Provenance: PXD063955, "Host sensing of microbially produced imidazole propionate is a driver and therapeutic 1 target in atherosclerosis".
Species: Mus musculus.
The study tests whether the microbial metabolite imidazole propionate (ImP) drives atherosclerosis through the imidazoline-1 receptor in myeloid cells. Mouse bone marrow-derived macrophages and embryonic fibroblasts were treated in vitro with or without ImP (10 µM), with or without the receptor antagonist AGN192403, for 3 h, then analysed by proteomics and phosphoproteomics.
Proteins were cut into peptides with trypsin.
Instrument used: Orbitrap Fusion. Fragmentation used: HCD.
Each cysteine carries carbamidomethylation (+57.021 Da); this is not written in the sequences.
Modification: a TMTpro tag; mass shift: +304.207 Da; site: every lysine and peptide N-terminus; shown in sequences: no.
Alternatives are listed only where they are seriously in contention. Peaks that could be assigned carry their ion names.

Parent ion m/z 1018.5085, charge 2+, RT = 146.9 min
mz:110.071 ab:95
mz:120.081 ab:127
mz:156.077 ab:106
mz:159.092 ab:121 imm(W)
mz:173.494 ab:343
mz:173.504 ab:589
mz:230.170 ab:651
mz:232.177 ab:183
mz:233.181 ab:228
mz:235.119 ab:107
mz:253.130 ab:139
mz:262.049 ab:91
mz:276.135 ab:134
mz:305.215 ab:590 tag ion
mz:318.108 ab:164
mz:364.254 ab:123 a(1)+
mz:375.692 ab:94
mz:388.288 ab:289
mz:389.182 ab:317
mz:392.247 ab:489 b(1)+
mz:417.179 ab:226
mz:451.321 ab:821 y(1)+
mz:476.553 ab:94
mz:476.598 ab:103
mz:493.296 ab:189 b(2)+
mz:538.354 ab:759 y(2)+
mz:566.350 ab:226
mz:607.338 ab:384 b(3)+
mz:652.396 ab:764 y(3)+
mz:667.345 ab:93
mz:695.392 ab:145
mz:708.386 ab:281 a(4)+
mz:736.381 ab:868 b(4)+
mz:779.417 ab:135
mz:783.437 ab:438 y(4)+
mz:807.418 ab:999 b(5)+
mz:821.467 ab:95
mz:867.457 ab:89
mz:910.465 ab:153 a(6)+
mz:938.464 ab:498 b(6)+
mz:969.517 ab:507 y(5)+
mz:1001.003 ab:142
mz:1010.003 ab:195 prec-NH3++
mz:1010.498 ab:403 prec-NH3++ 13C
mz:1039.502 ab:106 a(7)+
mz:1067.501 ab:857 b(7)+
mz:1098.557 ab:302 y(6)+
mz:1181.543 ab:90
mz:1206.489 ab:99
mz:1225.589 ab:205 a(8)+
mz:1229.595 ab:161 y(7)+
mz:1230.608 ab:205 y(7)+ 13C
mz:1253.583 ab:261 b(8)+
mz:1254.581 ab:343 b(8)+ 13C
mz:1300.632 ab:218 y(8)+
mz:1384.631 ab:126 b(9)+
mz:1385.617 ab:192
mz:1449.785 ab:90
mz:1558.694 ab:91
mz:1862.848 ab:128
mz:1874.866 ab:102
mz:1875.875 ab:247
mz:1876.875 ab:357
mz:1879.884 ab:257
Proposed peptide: STNEAMEWMNSK
Confidence: 99%
Matched intensity: 63%; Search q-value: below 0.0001; Protein: Heat shock 70 kDa protein 4 (Hspa4, Q61316); Residues: 738-749; Protein's organism: Mus musculus; Order not shown by the fragments: none